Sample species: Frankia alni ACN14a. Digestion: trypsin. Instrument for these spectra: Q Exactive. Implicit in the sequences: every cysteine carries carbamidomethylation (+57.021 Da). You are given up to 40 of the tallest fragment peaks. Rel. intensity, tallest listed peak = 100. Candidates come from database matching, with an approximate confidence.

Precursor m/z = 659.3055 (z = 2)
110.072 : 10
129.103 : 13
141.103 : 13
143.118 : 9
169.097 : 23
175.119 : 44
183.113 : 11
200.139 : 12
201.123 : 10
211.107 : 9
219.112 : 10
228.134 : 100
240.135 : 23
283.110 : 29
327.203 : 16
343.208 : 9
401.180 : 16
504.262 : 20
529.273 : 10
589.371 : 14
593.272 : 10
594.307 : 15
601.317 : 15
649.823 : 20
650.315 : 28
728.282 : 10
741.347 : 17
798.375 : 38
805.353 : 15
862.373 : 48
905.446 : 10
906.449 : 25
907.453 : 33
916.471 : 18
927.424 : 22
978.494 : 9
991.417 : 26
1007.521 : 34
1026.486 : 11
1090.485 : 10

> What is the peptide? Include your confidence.
  LNVEGPDEAAM[+15.9949]R (confidence 90%)

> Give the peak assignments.
175.119 y_1; 593.272 y_5; 805.353 y_7; 862.373 y_8; 991.417 y_9; 1090.485 y_10; 228.134 b_2; 327.203 b_3; 529.273 y_5-64; 798.375 y_8-64; 927.424 y_9-64; 1026.486 y_10-64; 211.107 b_2-17; 200.139 a_2